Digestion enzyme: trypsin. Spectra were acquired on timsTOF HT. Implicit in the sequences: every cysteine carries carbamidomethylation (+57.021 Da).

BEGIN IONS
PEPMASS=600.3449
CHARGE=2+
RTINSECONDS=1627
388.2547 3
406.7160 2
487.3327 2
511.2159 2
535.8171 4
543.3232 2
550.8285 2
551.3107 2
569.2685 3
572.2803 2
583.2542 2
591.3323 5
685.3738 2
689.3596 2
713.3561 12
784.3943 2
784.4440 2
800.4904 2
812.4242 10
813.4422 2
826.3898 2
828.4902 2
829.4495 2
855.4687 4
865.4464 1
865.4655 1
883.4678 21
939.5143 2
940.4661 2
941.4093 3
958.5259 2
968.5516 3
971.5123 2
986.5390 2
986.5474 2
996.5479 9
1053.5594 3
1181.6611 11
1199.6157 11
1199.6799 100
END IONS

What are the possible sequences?
ENREALVALGK
Reliability: very high

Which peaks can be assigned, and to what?
388.25 [y4], 800.49 [y8], 535.82 [y10^2], 713.36 [b6], 812.42 [b7], 406.72 [b7^2], 883.47 [b8], 996.55 [b9], 1053.56 [b10], 511.22 [b4-18], 583.25 [b5-17], 865.45 [b8-18], 855.47 [a8], 968.55 [a9], 591.33 [p-18^2], 1199.68 [p]

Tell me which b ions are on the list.
b6, b7, b8, b9 and b10.

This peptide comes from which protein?
Large ribosomal subunit protein bL21 (rplU, A0A3M7LDR0), residues 148 to 158.

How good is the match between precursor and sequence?
The calculated m/z equals 600.3408; accordingly, the error equals +6.9 ppm.